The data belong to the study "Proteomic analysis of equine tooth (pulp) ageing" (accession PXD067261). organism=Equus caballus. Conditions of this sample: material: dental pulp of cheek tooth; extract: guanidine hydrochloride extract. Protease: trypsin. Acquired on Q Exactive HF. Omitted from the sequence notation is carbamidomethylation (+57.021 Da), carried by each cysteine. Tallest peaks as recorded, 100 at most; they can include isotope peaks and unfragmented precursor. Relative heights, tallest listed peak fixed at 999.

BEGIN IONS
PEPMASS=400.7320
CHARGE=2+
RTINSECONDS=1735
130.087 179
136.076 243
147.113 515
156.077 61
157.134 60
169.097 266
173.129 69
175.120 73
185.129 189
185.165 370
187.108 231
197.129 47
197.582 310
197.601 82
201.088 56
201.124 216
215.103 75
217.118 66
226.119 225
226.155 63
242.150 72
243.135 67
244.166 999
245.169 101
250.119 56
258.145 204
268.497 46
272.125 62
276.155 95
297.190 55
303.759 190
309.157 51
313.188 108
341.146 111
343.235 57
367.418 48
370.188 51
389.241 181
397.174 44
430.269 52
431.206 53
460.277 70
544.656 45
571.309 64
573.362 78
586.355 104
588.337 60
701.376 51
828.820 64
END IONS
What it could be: {"VDGVSVPK": "99%"}
PTMs: none
Chemical formula: C35H61N9O12
Matched intensity: 37%
Bonds covered: 6 of 7
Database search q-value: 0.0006
Source protein: Eukaryotic translation initiation factor 4B (EIF4B, A0A5F5PKQ6)
Protein's organism: Equus caballus
Neutral mass: 799.449 Da
Order taken from the database: V1-D2
Peak identities: 147.113 -> y1 | 244.166 -> y2 | 343.235 -> y3 | 430.269 -> y4 | 586.355 -> y6 | 215.103 -> b2 | 272.125 -> b3 | 130.087 -> y1-NH3 | 226.155 -> y2-H2O | 187.108 -> a2 | 245.169 -> y2 13C